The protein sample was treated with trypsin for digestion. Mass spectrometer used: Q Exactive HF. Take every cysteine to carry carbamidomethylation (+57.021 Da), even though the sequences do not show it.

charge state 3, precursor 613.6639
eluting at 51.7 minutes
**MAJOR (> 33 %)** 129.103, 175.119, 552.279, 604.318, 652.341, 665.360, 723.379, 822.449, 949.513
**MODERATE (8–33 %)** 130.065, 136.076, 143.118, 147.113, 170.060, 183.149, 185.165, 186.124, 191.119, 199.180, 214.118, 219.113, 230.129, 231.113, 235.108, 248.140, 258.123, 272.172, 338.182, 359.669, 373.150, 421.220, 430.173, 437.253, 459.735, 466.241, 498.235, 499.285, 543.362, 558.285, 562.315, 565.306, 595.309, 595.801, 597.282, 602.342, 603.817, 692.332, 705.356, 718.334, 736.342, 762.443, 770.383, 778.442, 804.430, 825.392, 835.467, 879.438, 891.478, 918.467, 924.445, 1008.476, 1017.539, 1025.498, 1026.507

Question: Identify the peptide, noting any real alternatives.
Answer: TKDNVFVNVVASVQYR
Confidence: near certain

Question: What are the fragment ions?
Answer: y1 175.119; y2 338.182; y3 466.241; y4 565.306; y5 652.341; y6 723.379; y7 822.449; b5 558.285; b6 705.356; b7 804.430; b8 918.467; b8 2+ 459.735; b9 1017.539; Y immonium 136.076

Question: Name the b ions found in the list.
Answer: b5, b6, b7, b8 and b9.